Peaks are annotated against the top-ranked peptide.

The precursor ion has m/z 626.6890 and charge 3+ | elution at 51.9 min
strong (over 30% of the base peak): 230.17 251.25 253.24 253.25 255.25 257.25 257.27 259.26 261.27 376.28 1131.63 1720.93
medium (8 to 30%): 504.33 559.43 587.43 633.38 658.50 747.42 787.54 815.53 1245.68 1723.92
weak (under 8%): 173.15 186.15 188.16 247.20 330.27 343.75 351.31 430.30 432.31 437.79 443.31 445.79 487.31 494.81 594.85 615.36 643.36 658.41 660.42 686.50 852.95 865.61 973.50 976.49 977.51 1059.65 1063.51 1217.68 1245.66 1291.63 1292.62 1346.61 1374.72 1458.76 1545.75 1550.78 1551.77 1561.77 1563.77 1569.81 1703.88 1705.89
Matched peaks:
- 376.28: y1 +K(+229.16)
- 504.33: y2 +Q
- 633.38: y3 +E
- 747.42: y4 +N
- 976.49: y6 +ND
- 1291.63: y9 +VES
- 587.43: b1 +(+229.16)-K(+229.16)
- 686.50: b2 +V
- 343.75: b2++
- 815.53: b3 +E
- 1245.68: b7
- 1374.72: b8 +E
- 487.31: y2-NH3
- 615.36: y3-H2O
- 559.43: a1
- 658.50: a2
- 787.54: a3
- 1217.68: a7
- 230.17: cleaved tag
Interpretation: (+229.16)-K(+229.16)VESNDNEQK(+229.16) (prob. 99%)
Modified residues: a TMT 6/10/11-plex tag on the N-terminus, a TMT 6/10/11-plex tag on K1 and a TMT 6/10/11-plex tag on K10; Precursor mass error: -0.6 ppm; Intensity explained: 23%; Bonds covered: 8 of 9; Precursor neutral mass: 1877.045 Da

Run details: The material is from Mytilus galloprovincialis. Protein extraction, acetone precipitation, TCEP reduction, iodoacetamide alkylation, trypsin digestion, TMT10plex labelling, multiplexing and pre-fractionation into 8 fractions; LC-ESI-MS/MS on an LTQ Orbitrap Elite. Experimental condition: material: oocytes; multiplexed conditions: seawater control, DMSO 1.5 M, ethylene glycol 1.5 M, each cryoprotectant with flash freezing or monitored slow freezing; fraction: 4. The digestion used trypsin. Spectrometer: LTQ Orbitrap Elite.